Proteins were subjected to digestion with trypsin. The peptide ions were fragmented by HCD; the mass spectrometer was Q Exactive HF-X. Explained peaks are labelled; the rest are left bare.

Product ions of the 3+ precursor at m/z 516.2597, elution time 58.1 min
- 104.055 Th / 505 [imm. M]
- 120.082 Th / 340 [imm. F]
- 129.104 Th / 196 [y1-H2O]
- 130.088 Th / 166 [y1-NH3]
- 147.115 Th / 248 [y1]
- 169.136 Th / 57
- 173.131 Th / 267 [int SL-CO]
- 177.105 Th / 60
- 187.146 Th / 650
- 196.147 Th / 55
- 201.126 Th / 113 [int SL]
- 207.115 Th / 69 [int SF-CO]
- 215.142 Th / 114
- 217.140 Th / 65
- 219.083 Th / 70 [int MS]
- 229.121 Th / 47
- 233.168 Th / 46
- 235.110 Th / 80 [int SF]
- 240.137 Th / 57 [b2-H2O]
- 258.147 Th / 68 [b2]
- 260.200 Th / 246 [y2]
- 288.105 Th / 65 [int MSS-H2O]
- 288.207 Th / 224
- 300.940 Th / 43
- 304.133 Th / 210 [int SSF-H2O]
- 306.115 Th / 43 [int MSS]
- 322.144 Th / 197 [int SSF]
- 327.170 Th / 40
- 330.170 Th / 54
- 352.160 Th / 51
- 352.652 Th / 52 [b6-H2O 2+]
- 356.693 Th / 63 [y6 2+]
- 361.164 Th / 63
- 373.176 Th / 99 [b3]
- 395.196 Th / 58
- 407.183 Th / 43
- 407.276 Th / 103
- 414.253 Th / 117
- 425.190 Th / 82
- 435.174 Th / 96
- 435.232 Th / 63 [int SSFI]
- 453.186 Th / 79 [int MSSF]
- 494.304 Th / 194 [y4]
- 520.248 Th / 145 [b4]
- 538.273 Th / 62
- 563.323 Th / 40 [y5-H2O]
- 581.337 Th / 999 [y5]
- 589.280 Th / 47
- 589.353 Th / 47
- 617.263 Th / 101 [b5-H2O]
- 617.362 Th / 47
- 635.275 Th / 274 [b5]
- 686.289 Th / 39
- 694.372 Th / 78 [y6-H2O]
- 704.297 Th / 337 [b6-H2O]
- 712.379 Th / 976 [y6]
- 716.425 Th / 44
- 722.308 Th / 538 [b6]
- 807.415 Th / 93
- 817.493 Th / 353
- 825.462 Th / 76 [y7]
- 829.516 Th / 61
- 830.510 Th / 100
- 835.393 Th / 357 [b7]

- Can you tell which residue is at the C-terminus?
  That is lysine (K).

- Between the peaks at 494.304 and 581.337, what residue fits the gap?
  Subtraction gives 87.033, which matches the residue mass of serine (S) (87.032).

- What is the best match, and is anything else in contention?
  KEDFDSLMSSFIK (confidence 99%)